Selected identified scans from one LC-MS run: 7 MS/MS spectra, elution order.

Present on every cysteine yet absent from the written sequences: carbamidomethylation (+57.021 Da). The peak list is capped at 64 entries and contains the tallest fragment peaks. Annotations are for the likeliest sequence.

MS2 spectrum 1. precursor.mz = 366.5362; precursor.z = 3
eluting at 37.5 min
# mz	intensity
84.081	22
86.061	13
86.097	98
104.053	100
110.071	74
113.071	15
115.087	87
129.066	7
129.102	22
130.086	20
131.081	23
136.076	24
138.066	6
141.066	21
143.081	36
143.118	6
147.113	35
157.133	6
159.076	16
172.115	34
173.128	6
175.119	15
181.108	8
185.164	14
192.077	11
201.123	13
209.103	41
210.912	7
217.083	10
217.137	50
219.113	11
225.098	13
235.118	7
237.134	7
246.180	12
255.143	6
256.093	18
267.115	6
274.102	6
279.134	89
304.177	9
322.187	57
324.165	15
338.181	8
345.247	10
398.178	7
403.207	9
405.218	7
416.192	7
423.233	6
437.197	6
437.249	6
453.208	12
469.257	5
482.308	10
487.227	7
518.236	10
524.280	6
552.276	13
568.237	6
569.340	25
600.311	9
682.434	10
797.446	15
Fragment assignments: 147.113 (y_1 +K) | 246.180 (y_2 +V) | 345.247 (y_3 +V) | 173.128 (y_3++) | 482.308 (y_4 +H) | 569.340 (y_5 +S) | 797.446 (y_7 +DL) | 143.081 (b_2 +AA) | 129.102 (y_1-H2O) | 130.086 (y_1-NH3) | 469.257 (y_9-H2O++) | 115.087 (a_2) | 256.093 (int. GTD-H2O) | 274.102 (int. GTD) | 324.165 (int. SHV) | 338.181 (int. LSH) | 423.233 (int. SHVV) | 437.249 (int. LSHV) | 453.208 (int. DLSH) | 84.081 (imm(K-NH3)) | 86.097 (imm(L/I)) | 110.071 (imm(H))
Interpretation: AAGTDLSHVVK
Estimated probability: 99%
Mods: none

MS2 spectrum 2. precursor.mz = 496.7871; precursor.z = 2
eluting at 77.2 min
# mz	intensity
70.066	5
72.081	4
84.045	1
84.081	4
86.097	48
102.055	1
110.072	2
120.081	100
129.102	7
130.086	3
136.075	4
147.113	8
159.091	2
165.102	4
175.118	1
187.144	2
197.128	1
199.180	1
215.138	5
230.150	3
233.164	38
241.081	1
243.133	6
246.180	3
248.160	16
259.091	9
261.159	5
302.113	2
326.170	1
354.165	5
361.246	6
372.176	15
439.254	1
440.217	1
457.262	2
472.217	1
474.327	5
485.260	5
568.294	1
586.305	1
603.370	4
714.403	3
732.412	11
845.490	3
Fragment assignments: 147.113 (y_1 +K) | 248.160 (y_2 +T) | 361.246 (y_3 +I) | 474.327 (y_4 +L) | 603.370 (y_5 +E) | 732.412 (y_6 +E) | 845.490 (y_7 +L) | 261.159 (b_2 +FL) | 129.102 (y_1-H2O) | 130.086 (y_1-NH3) | 230.150 (y_2-H2O) | 714.403 (y_6-H2O) | 233.164 (a_2) | 187.144 (int. IT-CO) | 197.128 (int. IT-H2O) | 215.138 (int. IT) | 241.081 (int. EE-H2O) | 243.133 (int. LE) | 259.091 (int. EE) | 354.165 (int. LEE-H2O) | 372.176 (int. LEE) | 457.262 (int. ELIT) | 485.260 (int. LEEL) | 84.045 (imm(E-H2O)) | 84.081 (imm(K-NH3)) | 86.097 (imm(L/I)) | 102.055 (imm(E)) | 120.081 (imm(F))
Interpretation: FLEELITK
Estimated probability: 99%
Mods: none

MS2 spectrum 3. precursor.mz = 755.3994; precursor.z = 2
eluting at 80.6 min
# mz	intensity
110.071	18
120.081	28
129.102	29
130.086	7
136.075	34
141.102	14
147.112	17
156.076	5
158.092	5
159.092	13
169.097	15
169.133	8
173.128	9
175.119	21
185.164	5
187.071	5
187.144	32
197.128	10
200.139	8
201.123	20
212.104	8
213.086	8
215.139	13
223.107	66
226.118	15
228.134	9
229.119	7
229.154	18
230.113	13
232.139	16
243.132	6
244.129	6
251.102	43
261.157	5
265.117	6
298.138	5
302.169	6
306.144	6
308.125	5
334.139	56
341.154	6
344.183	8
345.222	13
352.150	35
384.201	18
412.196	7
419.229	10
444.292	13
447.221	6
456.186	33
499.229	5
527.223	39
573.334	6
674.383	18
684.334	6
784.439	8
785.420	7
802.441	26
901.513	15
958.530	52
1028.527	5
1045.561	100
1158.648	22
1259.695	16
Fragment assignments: 175.119 (y_1 +R) | 232.139 (y_2 +G) | 345.222 (y_3 +L) | 444.292 (y_4 +V) | 573.334 (y_5 +E) | 674.383 (y_6 +T) | 802.441 (y_7 +Q) | 901.513 (y_8 +V) | 958.530 (y_9 +G) | 1045.561 (y_10 +S) | 1158.648 (y_11 +I) | 1259.695 (y_12 +T) | 251.102 (b_2 +SY) | 352.150 (b_3 +T) | 158.092 (y_1-NH3) | 785.420 (y_7-NH3) | 1028.527 (y_10-NH3) | 334.139 (b_3-H2O) | 447.221 (b_4-H2O) | 223.107 (a_2) | 173.128 (int. IS-CO) | 187.144 (int. TI-CO) | 197.128 (int. TI-H2O) | 200.139 (int. VQ-CO) | 201.123 (int. IS) | 212.104 (int. QT-H2O) | 215.139 (int. TI) | 226.118 (int. SGV-H2O) | 228.134 (int. VQ) | 229.119 (int. EV) | 230.113 (int. QT) | 244.129 (int. SGV) | 265.117 (int. YT) | 302.169 (int. TIS) | 136.075 (imm(Y))
Interpretation: SYTISGVQTEVLGR
Estimated probability: 99%
Mods: none

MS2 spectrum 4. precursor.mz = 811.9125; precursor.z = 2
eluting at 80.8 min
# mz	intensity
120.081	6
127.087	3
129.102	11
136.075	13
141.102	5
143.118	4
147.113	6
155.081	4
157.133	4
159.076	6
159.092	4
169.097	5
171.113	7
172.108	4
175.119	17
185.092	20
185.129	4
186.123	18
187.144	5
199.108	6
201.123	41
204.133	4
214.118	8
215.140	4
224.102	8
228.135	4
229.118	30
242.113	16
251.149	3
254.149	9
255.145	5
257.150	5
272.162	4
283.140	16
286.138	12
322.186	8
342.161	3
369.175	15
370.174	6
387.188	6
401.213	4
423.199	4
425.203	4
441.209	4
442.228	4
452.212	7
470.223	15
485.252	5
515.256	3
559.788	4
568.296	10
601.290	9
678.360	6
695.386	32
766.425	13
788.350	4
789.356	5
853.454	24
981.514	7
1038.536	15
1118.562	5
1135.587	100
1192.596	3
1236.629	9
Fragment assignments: 175.119 (y_1 +R) | 322.186 (y_2 +F) | 485.252 (y_3 +Y) | 695.386 (y_5 +PL) | 766.425 (y_6 +A) | 853.454 (y_7 +S) | 981.514 (y_8 +Q) | 1038.536 (y_9 +G) | 1135.587 (y_10 +P) | 568.296 (y_10++) | 1236.629 (y_11 +T) | 229.118 (b_2 +DL) | 286.138 (b_3 +G) | 387.188 (b_4 +T) | 678.360 (y_5-NH3) | 1118.562 (y_10-NH3) | 559.788 (y_10-NH3++) | 369.175 (b_4-H2O) | 470.223 (b_5-H2O) | 201.123 (a_2) | 127.087 (int. PG-CO) | 141.102 (int. AP-CO) | 143.118 (int. LG-CO) | 155.081 (int. PG) | 159.076 (int. GT) | 169.097 (int. AP) | 171.113 (int. LG) | 199.108 (int. TP) | 254.149 (int. LGT-H2O) | 272.162 (int. LGT) | 283.140 (int. PGQ) | 370.174 (int. PGQS) | 441.209 (int. PGQSA) | 120.081 (imm(F)) | 136.075 (imm(Y))
Interpretation: DLGTTPGQSAPLYFR
Estimated probability: 99%
Mods: none

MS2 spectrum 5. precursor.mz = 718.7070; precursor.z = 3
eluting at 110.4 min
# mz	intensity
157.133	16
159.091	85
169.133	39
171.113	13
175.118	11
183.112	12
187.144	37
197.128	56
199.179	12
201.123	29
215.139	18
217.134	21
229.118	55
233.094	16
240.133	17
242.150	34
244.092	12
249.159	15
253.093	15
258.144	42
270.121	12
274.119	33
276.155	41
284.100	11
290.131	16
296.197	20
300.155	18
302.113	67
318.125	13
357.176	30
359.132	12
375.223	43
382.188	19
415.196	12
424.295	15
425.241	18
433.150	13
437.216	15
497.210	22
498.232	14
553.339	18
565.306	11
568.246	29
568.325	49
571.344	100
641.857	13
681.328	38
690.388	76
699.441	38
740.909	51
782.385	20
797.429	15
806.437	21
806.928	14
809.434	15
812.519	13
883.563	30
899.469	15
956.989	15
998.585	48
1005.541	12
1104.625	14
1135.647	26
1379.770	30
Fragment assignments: 276.155 (y_2 +EK) | 375.223 (y_3 +V) | 571.344 (y_5 +PV) | 699.441 (y_6 +K) | 812.519 (y_7 +I) | 883.563 (y_8 +A) | 998.585 (y_9 +D) | 1135.647 (y_10 +H) | 568.325 (y_10++) | 641.857 (y_11++ +F) | 1379.770 (y_12 +P) | 690.388 (y_12++) | 740.909 (y_13++ +T) | 806.437 (y_14++ +M) | 899.469 (y_15++ +W) | 956.989 (y_16++ +D) | 242.150 (b_3 +GAL) | 357.176 (b_4 +D) | 258.144 (y_2-H2O) | 553.339 (y_5-H2O) | 797.429 (y_14-H2O++) | 169.133 (int. PV-CO) | 197.128 (int. PV) | 201.123 (int. LD-CO) | 229.118 (int. LD) | 233.094 (int. MT) | 253.093 (int. HD) | 274.119 (int. DW-CO) | 290.131 (int. WM-CO) | 296.197 (int. PVV) | 300.155 (int. ALD) | 302.113 (int. DW) | 318.125 (int. WM) | 382.188 (int. PFH) | 415.196 (int. LDW) | 424.295 (int. KPVV) | 425.241 (int. PVVE) | 437.216 (int. HDAI) | 159.091 (imm(W))
Interpretation: GALDWMTPFHDAIKPVVEK
Estimated probability: 99%
Mods: none

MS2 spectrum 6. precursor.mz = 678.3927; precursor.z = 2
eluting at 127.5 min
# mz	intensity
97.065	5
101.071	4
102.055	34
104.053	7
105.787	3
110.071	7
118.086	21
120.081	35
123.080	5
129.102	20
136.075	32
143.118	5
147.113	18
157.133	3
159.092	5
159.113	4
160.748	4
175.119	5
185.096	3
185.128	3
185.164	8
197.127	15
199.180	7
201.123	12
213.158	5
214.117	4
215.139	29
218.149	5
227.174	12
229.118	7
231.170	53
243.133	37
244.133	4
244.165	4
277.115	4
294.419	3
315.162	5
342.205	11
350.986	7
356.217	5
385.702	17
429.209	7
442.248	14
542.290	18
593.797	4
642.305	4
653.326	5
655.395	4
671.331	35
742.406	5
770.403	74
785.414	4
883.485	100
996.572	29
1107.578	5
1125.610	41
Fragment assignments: 118.086 (y_1 +V) | 231.170 (y_2 +L) | 429.209 (b_5) | 542.290 (b_6 +L) | 671.331 (b_7 +E) | 770.403 (b_8 +V) | 385.702 (b_8++) | 883.485 (b_9 +L) | 442.248 (b_9++) | 996.572 (b_10 +L) | 1125.610 (b_11 +E) | 213.158 (y_2-H2O) | 342.205 (y_3-H2O) | 653.326 (b_7-H2O) | 742.406 (a_8) | 157.133 (int. AL-CO) | 185.128 (int. AL) | 199.180 (int. LL-CO) | 201.123 (int. EV-CO) | 215.139 (int. LE-CO) | 227.174 (int. LL) | 229.118 (int. EV) | 243.133 (int. LE) | 356.217 (int. LLE) | 102.055 (imm(E))
Interpretation: KGDGALEVLLELV
Estimated probability: 99%
Mods: none

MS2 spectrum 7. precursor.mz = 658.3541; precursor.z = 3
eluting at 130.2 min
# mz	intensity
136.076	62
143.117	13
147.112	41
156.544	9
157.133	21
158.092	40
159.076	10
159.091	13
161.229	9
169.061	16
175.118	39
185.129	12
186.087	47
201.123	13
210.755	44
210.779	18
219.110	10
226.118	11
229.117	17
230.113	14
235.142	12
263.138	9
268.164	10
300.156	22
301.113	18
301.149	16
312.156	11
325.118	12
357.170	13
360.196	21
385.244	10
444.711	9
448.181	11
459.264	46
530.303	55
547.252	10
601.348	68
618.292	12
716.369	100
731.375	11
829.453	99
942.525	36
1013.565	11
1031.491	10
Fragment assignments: 175.118 (y_1 +R) | 360.196 (y_3 +AN) | 459.264 (y_4 +V) | 530.303 (y_5 +A) | 601.348 (y_6 +A) | 716.369 (y_7 +D) | 829.453 (y_8 +L) | 942.525 (y_9 +I) | 1013.565 (y_10 +A) | 186.087 (b_2 +NA) | 301.113 (b_3 +D) | 448.181 (b_4 +F) | 547.252 (b_5 +V) | 618.292 (b_6 +A) | 731.375 (b_7 +L) | 169.061 (b_2-NH3) | 158.092 (a_2) | 157.133 (int. AL-CO) | 185.129 (int. AL) | 201.123 (int. LD-CO) | 229.117 (int. LD) | 230.113 (int. TQ) | 300.156 (int. LDA) | 301.149 (int. TQA) | 385.244 (int. VALT)
Interpretation: NADFVALTQAILDAAVANR
Estimated probability: 99%
Mods: none

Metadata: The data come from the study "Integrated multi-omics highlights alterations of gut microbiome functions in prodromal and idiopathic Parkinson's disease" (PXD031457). Sample conditions: organism: human gut metagenome; material: feces. The proteins underwent trypsin digestion. Acquired on Q Exactive HF.